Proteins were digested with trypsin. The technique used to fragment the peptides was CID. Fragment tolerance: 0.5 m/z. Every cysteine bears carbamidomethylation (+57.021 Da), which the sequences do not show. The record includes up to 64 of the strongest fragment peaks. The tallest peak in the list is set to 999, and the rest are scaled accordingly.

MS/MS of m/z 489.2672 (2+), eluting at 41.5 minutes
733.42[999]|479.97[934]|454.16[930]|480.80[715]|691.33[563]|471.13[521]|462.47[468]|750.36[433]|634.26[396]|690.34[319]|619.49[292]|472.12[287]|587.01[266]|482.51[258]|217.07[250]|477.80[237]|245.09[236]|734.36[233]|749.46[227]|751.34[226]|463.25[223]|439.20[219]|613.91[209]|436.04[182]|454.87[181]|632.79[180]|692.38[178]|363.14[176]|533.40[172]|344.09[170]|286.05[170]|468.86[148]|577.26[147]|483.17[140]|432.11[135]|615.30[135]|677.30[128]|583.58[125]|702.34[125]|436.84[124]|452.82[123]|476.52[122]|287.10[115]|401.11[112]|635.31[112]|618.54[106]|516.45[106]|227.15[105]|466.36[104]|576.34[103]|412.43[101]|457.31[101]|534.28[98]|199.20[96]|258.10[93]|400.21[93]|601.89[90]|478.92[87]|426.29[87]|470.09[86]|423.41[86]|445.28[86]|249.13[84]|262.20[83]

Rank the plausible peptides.
MIVTAVGMR
Probability correct: 90%
Other candidates: MLVTAVGMR 5%

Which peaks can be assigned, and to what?
217.07 (a2+), 227.15 (b2-H2O+), 245.09 (b2+), 344.09 (b3+), 363.14 (y3+), 445.28 (b4+), 462.47 (y4+), 479.97 (parent-H2O++), 533.40 (y5+), 615.30 (b6+), 634.26 (y6+), 635.31 (y6+ isotope), 733.42 (y7+), 734.36 (y7+ isotope)

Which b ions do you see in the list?
b2, b3, b4 and b6.

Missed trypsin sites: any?
No missed sites.

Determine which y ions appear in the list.
y3, y4, y5, y6 and y7.

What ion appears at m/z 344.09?
m/z 344.09 represents b3+, namely the first 3 residues (MIV), charge 1+.